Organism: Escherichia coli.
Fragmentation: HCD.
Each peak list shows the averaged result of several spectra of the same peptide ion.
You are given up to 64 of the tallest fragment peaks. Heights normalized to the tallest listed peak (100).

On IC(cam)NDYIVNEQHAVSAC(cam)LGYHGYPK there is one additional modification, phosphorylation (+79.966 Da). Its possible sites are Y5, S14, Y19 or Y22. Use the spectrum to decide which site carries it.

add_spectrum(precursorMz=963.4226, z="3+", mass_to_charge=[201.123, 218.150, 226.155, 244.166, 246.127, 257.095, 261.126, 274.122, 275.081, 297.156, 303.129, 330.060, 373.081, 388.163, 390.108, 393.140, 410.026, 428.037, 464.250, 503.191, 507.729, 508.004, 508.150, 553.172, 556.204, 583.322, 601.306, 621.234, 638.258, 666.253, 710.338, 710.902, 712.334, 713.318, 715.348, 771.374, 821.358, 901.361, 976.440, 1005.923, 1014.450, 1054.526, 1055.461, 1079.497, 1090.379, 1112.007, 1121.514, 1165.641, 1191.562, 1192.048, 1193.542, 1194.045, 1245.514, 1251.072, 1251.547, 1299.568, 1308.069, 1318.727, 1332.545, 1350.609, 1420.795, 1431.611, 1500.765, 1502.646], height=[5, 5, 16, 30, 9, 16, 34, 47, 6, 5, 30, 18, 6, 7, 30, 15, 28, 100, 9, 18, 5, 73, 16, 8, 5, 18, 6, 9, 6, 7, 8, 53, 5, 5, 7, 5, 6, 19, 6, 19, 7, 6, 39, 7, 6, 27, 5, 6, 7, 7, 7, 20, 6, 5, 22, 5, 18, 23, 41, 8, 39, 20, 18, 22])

Judged by y4 at 464.250 and y5 at 601.306, the fit is to Y19 and not to Y22. ion(s): y7 at 901.361, y8 at 1014.450 and y10 at 1245.514 | fits: Y19 | does not fit: S14. A fit to y18^2+ at 1055.461, y19^2+ at 1112.007 and y11 at 1332.545 is obtained with Y19 and not with Y5. The site turns out to be Y19: IC(cam)NDYIVNEQHAVSAC(cam)LGY(ph)HGYPK.

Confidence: 98%
Assigned peaks: y2 244.17, y4 464.25, y5 601.31, y7 901.36, y8 1014.45, y8^2+ 507.73, y10 1245.51, y11 1332.55, y12 1431.61, y13 1502.65, y17^2+ 1005.92, y18^2+ 1055.46, y19^2+ 1112.01, y20^2+ 1193.54, y22^2+ 1308.07, b2 274.12, b3 388.16, b4 503.19, b5 666.25, y2-18 226.16, y22-17^2+ 1299.57, a2 246.13, a5 638.26, internal C(cam)ND 390.11, internal NDY 393.14, internal C(cam)NDY 553.17, y20^2+ iso1 1194.05